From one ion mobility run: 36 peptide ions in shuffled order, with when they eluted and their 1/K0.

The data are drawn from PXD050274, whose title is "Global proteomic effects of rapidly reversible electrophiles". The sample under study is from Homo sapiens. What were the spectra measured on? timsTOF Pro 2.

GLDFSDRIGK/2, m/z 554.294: 27.5 min, 1/K0 0.866
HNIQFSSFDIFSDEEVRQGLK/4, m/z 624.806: 39.3 min, 1/K0 0.822
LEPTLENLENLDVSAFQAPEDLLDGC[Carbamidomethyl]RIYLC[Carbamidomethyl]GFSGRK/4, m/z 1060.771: 50.8 min, 1/K0 1.161
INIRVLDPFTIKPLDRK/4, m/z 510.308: 37.4 min, 1/K0 0.750
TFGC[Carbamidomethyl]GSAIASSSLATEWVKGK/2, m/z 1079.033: 36.1 min, 1/K0 1.263
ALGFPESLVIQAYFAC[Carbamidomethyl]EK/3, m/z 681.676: 50.3 min, 1/K0 0.909
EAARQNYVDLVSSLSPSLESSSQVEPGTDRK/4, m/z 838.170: 36.9 min, 1/K0 1.033
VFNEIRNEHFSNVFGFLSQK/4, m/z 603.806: 40.2 min, 1/K0 0.810
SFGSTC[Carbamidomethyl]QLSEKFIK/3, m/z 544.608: 30.5 min, 1/K0 0.833
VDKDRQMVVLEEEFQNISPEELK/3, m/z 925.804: 40.7 min, 1/K0 0.983
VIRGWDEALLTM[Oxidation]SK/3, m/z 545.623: 33.2 min, 1/K0 0.798
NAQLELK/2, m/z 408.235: 22.2 min, 1/K0 0.750
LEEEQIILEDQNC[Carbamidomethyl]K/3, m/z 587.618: 30.3 min, 1/K0 0.836
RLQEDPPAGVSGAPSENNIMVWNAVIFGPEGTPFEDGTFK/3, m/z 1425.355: 49.7 min, 1/K0 1.168
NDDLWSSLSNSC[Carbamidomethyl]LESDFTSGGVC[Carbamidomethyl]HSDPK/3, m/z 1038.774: 41.5 min, 1/K0 1.022
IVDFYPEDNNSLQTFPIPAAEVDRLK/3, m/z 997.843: 43.6 min, 1/K0 1.016
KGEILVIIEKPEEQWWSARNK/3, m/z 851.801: 37.0 min, 1/K0 1.051
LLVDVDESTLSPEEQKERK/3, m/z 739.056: 28.9 min, 1/K0 0.892
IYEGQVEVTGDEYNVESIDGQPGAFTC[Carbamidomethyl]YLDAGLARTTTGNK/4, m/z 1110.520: 43.7 min, 1/K0 1.175
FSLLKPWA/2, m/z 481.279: 42.2 min, 1/K0 0.782
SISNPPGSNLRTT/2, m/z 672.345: 22.3 min, 1/K0 0.905
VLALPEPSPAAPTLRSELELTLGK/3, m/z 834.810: 43.5 min, 1/K0 0.959
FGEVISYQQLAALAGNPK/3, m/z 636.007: 43.4 min, 1/K0 0.903
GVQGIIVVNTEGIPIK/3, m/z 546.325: 39.3 min, 1/K0 0.824
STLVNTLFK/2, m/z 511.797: 36.3 min, 1/K0 0.814
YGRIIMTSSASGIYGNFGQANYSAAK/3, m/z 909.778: 34.3 min, 1/K0 0.964
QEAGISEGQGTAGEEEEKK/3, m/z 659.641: 16.9 min, 1/K0 0.896
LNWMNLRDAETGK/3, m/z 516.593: 32.5 min, 1/K0 0.790
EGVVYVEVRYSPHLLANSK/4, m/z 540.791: 32.3 min, 1/K0 0.878
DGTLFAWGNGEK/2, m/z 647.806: 36.8 min, 1/K0 0.910
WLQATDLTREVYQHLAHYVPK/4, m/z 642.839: 44.3 min, 1/K0 0.859
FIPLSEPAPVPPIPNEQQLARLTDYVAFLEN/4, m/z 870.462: 56.7 min, 1/K0 0.875
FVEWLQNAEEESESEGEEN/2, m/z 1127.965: 40.0 min, 1/K0 1.169
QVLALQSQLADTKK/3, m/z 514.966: 27.7 min, 1/K0 0.818
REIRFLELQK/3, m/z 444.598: 27.7 min, 1/K0 0.767
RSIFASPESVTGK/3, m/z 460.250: 26.5 min, 1/K0 0.767